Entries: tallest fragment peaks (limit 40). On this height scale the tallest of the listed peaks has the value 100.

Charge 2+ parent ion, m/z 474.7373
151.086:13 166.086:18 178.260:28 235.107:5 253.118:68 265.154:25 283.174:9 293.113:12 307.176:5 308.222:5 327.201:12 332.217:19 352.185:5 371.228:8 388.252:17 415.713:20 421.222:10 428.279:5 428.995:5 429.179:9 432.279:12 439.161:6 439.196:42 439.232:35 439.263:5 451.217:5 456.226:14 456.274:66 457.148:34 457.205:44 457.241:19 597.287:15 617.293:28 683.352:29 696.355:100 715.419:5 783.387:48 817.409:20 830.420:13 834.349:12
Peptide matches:
- DPVGDIVSF | fairly high
Chemical formula: C43H65N9O15 | Theoretical neutral mass: 947.4600 Da | Precursor mass error: +0.0 ppm | Intensity explained: 31% | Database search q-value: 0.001 | Taxon: Homo sapiens | Observed mass: 947.460 Da
Peak labels: 166.086: y_1; 235.107: y_2-H2O; 253.118: y_2; 352.185: y_3; 597.287: b_6; 696.355: b_7; 783.387: b_8

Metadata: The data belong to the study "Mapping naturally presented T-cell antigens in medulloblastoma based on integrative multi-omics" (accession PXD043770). Source species: Homo sapiens. Tissue lysed in CHAPS buffer; HLA-I (W6/32) and HLA-II (Tü39/L243) immunoaffinity purification, TFA elution, ultrafiltration; some ZipTip C18 desalted, others direct injection; label-free DDA on Orbitrap Fusion Lumos. Experimental condition: material: brain tumor tissue; clinical group: medulloblastoma; extract: HLA class I immunoprecipitation (W6/32). These peptides were analyzed without prior protease digestion. How were the spectra acquired? On Orbitrap Fusion Lumos, using CID.